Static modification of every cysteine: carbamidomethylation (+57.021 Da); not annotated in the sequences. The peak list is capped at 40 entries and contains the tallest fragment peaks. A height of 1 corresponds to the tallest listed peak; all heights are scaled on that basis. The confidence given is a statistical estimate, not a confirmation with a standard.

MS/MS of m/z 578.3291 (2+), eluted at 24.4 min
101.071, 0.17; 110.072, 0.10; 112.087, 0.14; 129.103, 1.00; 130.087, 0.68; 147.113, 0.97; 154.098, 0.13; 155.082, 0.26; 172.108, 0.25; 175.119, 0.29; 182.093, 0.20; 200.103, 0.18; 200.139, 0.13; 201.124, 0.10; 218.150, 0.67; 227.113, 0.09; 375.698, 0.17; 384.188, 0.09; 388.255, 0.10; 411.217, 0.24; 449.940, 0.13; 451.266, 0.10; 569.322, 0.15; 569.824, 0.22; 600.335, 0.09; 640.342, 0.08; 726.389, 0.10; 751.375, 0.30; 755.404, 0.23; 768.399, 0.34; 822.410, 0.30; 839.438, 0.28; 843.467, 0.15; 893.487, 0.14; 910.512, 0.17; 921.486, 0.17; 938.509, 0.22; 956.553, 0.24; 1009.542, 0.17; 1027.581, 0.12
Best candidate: QAISRPDAVAK (confident)
Precursor mass error: +2.5 ppm | Share of listed intensity explained: 80% | Source protein: Ig mu chain C region (IGHM, A0A3Q2H908) | Precursor neutral mass: 1154.644 Da
Ions assigned: 147.11 -> y1 | 218.15 -> y2 | 388.26 -> y4 | 600.34 -> y6 | 843.47 -> y8 | 956.55 -> y9 | 1027.58 -> y10 | 200.10 -> b2 | 768.40 -> b7 | 839.44 -> b8 | 938.51 -> b9 | 1009.54 -> b10 | 129.10 -> y1-H2O | 130.09 -> y1-NH3 | 200.14 -> y2-H2O | 201.12 -> y2-NH3 | 182.09 -> b2-H2O | 751.38 -> b7-NH3 | 375.70 -> b7-H2O(2+) | 822.41 -> b8-NH3 | 411.22 -> b8-H2O(2+) | 921.49 -> b9-NH3 | 101.07 -> a1 | 172.11 -> a2 | 910.51 -> a9 | 569.32 -> prec-H2O(2+) | 112.09 -> imm R-NH3

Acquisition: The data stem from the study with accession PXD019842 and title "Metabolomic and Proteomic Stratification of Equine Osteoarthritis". Sample origin: Equus caballus. Sample conditions: material: synovial fluid; extract: ProteoMiner depleted. Protein digestion was performed with trypsin. Data were collected on Q Exactive.